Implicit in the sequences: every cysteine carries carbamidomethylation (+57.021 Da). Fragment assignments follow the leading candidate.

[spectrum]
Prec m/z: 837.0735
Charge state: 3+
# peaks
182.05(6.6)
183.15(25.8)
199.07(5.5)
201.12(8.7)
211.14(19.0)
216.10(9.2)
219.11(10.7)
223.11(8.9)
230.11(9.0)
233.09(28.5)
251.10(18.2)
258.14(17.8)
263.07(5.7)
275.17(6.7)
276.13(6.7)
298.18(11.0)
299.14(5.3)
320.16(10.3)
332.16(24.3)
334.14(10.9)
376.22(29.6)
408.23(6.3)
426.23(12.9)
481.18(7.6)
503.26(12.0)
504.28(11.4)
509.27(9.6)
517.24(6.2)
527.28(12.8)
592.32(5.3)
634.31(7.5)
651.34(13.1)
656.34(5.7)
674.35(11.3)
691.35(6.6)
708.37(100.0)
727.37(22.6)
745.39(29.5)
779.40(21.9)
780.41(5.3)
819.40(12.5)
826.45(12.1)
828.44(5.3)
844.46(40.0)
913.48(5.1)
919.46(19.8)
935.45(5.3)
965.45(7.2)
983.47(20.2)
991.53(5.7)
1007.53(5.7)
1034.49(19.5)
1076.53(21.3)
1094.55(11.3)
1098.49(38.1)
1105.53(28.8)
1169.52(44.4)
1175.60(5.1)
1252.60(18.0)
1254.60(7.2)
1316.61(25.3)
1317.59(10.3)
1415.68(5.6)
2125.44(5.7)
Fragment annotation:
- 183.15: PL-CO internal
- 201.12: LS internal
- 211.14: PL internal
- 216.10: SQ internal
- 219.11: FA internal
- 223.11: a2
- 230.11: QT internal
- 233.09: b2-H2O
- 251.10: b2
- 258.14: y2-NH3
- 263.07: DM[+15.9949] internal
- 275.17: y2
- 276.13: FQ internal
- 298.18: PLS internal
- 320.16: TFA internal
- 332.16: b3-H2O
- 334.14: FAD internal
- 376.22: y3
- 426.23: PLSQ internal
- 504.28: y4
- 527.28: PLSQT internal
- 651.34: y5
- 691.35: y6-NH3
- 708.37: y6
- 779.40: y7
- 819.40: y8-NH3
- 919.46: y9-CH4SO
- 965.45: y9-H2O
- 983.47: y9
- 1034.49: y10-CH4SO
- 1076.53: b10-H2O
- 1094.55: b10
- 1098.49: y10
- 1105.53: y11-CH4SO
- 1169.52: y11
- 1175.60: b11-H2O
- 1252.60: y12-CH4SO
- 1316.61: y12
- 1415.68: y13
Sequence: YSVPLSQTFAVFADM[+15.9949]GAGFQTQK
Certainty: 99%
Modifications: oxidation on M15
Elemental formula: C114H169N27O35S
Mass error: -0.3 ppm
Bond coverage: 12 of 22
Protein: Outer membrane protein beta-barrel domain-containing protein (SAMN05444388_101417, O30488)
Residues: 96-118
Organism: Flavobacterium johnsoniae
Neutral mass: 2508.199 Da

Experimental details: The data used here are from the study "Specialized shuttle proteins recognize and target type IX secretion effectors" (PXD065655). The sample is from Flavobacterium johnsoniae. Sample details: strain: CJ1827 (streptomycin-resistant derivative of ATCC 17061); material: cell lysate; medium: Casitone Yeast Extract (CYE); extract: anti-GFP co-immunoprecipitation after DSSO cross-linking. The proteins had been digested by trypsin. Spectra were acquired on Q Exactive Plus. Fragments with a clear isotope pattern were recalculated as singly charged ions.